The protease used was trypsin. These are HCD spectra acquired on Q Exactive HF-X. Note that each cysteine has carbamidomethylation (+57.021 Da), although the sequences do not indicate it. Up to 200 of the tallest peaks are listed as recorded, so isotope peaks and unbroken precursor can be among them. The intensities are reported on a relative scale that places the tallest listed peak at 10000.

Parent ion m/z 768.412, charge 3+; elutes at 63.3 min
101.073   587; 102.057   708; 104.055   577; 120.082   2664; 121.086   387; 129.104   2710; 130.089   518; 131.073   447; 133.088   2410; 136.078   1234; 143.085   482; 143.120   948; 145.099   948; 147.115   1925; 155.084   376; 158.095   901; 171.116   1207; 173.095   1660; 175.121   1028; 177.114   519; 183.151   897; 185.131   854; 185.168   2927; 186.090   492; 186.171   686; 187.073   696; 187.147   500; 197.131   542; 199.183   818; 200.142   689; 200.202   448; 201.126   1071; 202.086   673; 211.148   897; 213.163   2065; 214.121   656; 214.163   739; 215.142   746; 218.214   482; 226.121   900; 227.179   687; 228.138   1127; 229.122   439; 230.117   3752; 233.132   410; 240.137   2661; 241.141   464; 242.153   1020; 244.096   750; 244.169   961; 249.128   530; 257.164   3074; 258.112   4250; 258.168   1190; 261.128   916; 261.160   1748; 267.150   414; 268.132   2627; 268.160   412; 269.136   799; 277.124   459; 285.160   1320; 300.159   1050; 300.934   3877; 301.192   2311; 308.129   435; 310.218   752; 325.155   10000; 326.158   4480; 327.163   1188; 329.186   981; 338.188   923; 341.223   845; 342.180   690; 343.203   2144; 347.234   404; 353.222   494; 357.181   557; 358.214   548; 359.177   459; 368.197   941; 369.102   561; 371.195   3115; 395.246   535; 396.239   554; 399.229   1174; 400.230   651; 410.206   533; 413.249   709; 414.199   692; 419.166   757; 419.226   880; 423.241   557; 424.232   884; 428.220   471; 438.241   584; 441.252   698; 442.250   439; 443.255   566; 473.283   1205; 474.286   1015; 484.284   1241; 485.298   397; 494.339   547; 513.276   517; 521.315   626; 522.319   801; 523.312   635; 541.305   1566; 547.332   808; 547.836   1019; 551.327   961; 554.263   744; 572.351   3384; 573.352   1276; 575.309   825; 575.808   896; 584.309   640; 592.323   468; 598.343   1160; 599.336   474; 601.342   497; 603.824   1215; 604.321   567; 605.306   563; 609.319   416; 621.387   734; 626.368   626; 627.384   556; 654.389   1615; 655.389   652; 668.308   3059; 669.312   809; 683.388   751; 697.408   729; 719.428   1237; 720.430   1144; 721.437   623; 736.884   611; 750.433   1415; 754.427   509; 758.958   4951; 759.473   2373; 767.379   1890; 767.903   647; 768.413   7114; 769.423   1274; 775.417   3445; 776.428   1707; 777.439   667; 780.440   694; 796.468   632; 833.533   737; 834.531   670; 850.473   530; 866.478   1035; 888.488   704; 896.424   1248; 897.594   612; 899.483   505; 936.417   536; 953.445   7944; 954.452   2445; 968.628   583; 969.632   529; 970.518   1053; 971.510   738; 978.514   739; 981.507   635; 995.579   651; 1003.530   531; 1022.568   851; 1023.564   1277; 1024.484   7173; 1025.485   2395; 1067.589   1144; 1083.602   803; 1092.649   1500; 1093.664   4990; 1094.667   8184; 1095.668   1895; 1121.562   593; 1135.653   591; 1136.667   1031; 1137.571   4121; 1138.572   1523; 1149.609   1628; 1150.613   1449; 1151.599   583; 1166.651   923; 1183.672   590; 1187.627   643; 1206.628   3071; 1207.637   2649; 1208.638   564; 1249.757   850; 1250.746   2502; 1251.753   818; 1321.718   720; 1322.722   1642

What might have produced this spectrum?
AADIIGIGLDQVIAGEVNSEYR
Posterior probability: 99%
Next best: none close

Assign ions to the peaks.
101.073 [imm Q], 102.057 [imm E], 136.078 [imm Y], 143.085 [b2], 158.095 [y1-17], 175.121 [y1], 228.138 [int. GIG], 230.117 [a3], 242.153 [int. IAG], 258.112 [b3], 300.159 [int. ADI], 338.188 [y2], 341.223 [int. QVI], 343.203 [a4], 357.181 [int. LDQ], 371.195 [b4], 399.229 [int. DIIG], 400.230 [int. DIIG+i], 484.284 [b5], 541.305 [b6], 554.263 [y4], 654.389 [b7], 655.389 [b7+i], 668.308 [y5], 669.312 [y5+i], 768.413 [precursor(3+)], 896.424 [y7], 936.417 [y8-17], 953.445 [y8], 954.452 [y8+i], 1023.564 [y19(2+)], 1024.484 [y9], 1025.485 [y9+i], 1067.589 [b11], 1137.571 [y10], 1138.572 [y10+i], 1166.651 [b12]
Apparently also in the isolation window: AAPIVLAMPIYTFK [z=2] - 147.115 [y1], 240.137 [b3], 353.222 [b4], 899.483 [y7], 970.518 [y8], 1083.602 [y9]